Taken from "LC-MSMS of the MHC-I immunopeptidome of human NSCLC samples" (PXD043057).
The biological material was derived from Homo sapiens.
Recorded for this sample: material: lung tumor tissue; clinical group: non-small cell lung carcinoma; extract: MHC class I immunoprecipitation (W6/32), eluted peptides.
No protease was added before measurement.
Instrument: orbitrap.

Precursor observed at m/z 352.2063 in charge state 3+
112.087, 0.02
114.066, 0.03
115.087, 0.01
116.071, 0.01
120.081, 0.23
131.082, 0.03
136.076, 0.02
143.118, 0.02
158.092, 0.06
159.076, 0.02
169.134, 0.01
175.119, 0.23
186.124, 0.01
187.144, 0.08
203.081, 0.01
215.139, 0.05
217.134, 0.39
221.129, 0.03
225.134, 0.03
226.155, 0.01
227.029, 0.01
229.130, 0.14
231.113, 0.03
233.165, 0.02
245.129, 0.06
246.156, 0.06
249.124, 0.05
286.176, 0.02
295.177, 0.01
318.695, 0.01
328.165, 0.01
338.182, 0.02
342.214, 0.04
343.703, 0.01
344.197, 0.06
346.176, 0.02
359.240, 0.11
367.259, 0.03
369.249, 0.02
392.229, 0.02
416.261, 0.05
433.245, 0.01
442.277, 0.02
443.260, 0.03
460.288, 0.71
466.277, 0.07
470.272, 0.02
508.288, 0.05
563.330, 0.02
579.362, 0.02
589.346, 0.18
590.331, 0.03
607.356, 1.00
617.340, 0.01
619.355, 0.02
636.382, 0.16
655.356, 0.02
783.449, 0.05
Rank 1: GTIFGIYRK
P(correct): 0.99
Competing matches: n/a
Molecular formula: C50H79N13O12 | Monoisotopic mass: 1053.5971 Da | Organism: Homo sapiens | Precursor neutral mass: 1053.597 Da | Residues the ladder does not order: G1-T2, Y7-K9
Assignments: 120.081 imm(F), 636.382 y5, 466.277 y3, 783.449 y6, 131.082 a2, 112.087 imm(R-NH3), 392.229 y6++, 579.362 y4, 619.355 y5-NH3, 136.076 imm(Y), 159.076 b2, 318.695 y5++